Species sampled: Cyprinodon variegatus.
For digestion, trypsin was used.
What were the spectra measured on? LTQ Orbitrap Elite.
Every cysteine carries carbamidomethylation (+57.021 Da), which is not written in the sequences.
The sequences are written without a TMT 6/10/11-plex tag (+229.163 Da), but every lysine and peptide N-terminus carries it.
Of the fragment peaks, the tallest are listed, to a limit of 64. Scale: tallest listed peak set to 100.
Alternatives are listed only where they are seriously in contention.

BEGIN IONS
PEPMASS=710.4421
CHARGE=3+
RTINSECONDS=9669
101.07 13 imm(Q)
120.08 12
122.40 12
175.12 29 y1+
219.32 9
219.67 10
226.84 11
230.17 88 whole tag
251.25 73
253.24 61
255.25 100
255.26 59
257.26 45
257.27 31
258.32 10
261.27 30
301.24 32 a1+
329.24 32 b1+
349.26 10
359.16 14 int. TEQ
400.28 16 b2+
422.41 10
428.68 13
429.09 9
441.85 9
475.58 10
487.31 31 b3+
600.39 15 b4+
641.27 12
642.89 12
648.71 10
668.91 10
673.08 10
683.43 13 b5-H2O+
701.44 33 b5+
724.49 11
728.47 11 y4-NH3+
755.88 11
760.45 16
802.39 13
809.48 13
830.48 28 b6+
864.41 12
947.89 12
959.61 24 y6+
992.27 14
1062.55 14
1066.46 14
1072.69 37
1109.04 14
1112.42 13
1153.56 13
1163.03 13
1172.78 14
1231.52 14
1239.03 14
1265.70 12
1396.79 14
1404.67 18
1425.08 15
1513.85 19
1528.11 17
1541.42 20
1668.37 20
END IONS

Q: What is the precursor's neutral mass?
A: Taking the proton mass 1.00728 off the m/z and then multiplying by 3 gives 2128.304 Da.

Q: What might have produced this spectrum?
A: {"VASITEQVLTLVNKR": "secure, 99%"}